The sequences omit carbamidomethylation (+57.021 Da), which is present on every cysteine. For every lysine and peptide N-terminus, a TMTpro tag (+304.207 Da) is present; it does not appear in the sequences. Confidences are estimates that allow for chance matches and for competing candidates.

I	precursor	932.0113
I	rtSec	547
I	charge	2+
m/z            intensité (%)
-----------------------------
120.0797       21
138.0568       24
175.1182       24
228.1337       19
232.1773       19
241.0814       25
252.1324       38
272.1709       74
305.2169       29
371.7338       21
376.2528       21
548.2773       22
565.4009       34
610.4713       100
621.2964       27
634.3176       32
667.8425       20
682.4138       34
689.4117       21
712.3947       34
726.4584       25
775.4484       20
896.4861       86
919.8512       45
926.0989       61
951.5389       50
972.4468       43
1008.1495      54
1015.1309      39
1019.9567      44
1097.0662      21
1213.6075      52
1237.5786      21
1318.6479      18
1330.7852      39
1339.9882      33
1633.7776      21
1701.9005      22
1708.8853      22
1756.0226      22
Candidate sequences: {"AALEYVAEPTLEPR": "very likely"}
Modifications: only the fixed ones
Calculated monoisotopic mass: 1862.0110 Da
Precursor error: -1.6 ppm
Explained intensity: 16%
Cleavages seen: 6 of 13
Organism: Homo sapiens
Observed mass: 1862.008 Da
Residues whose order the peaks leave open: A2-E4, Y5-V6, A7-E8, P9-E12
What each peak is: 175.12 -> y1 | 272.17 -> y2 | 376.25 -> b1 | 689.41 -> b4 | 712.39 -> y6 | 951.54 -> b6

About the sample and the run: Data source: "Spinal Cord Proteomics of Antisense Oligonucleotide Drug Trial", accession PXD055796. The origin of the sample is Homo sapiens. The sample: run type: fraction series; material: spinal cord tissue; extract: high-pH reversed-phase peptide fraction; fraction: 62. The peptides come from proteins digested with trypsin. How were the spectra acquired? On Orbitrap Astral, using HCD.